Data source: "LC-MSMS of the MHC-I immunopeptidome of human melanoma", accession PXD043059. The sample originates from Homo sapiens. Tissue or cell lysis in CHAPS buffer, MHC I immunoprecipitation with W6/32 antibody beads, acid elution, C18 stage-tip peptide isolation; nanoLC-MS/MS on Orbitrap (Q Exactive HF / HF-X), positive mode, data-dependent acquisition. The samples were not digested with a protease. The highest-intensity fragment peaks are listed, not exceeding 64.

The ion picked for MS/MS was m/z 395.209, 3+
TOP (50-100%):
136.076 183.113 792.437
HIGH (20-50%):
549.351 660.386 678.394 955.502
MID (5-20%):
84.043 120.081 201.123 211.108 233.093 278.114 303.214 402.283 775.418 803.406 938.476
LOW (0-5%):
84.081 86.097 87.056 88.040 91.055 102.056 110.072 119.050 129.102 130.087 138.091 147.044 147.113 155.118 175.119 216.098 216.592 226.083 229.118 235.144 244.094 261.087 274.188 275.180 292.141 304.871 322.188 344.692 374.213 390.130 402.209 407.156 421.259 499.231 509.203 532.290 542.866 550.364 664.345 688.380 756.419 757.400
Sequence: EVYNEFVRK [almost certain, 99%]
Mods: none; Molecular formula: C54H82N14O16; Monoisotopic mass: 1182.6033 Da; Bond coverage: 7 of 8; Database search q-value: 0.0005; Protein's organism: Homo sapiens; Observed mass: 1182.605 Da
Peak labels:
ion	m/z
imm(E-H2O)	84.043
imm(K-NH3)	84.081
imm(N)	87.056
a1	102.056
imm(F)	120.081
y1-H2O	129.102
y1-NH3	130.087
imm(Y)	136.076
y1	147.113
a2	201.123
b2-H2O	211.108
int NE-CO	216.098
int NE-H2O	226.083
b2	229.118
int NE	244.094
y4^2	275.180
int YN	278.114
y2	303.214
y3	402.283
int YNE	407.156
int EFVR	532.290
y4	549.351
y5-H2O	660.386
y5	678.394
y6-NH3	775.418
y6	792.437
y7-NH3	938.476
y7	955.502